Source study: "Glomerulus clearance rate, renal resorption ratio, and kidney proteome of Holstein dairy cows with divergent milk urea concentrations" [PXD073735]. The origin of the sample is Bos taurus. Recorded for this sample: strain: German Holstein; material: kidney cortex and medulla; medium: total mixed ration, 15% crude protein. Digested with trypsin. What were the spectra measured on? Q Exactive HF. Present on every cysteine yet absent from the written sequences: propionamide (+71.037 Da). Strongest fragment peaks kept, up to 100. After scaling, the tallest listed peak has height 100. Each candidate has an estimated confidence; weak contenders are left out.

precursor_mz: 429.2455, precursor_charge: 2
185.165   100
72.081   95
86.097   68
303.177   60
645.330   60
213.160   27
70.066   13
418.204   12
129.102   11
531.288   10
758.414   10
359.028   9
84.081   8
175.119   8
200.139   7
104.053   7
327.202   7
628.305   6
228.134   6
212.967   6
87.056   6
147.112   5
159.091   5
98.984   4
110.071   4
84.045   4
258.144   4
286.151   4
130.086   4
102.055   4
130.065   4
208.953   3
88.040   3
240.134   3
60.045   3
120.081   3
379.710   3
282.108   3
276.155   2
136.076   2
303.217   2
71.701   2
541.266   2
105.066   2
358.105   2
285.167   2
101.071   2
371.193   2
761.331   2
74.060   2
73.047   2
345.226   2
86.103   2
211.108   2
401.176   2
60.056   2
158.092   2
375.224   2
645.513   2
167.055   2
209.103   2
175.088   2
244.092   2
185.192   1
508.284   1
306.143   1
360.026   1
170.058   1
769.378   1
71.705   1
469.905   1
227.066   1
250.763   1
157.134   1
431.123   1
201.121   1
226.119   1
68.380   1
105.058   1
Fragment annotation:
- 175.119: y1
- 303.177: y2
- 418.204: y3
- 531.288: y4
- 645.330: y5
- 758.414: y6
- 379.710: y6 2+
- 213.160: b2
- 327.202: b3
- 158.092: y1-NH3
- 285.167: y2-H2O
- 286.151: y2-NH3
- 401.176: y3-NH3
- 628.305: y5-NH3
- 371.193: y6-NH3 2+
- 185.165: a2
- 200.139: internal-LN-CO
- 228.134: internal-LN
- 244.092: internal-DQ
- 72.081: Imm-V
- 84.045: Imm-Q-NH3
- 86.097: Imm-L/I
- 87.056: Imm-N
- 88.040: Imm-D
- 101.071: Imm-Q
Ranked matches:
- VLNIDQR | almost certain
Formula: C36H64N12O12
Calculated monoisotopic mass: 856.4767 Da
Mass error: -0.3 ppm
Matched intensity: 76%
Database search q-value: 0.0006
Taxon: Bos taurus
Precursor neutral mass: 856.476 Da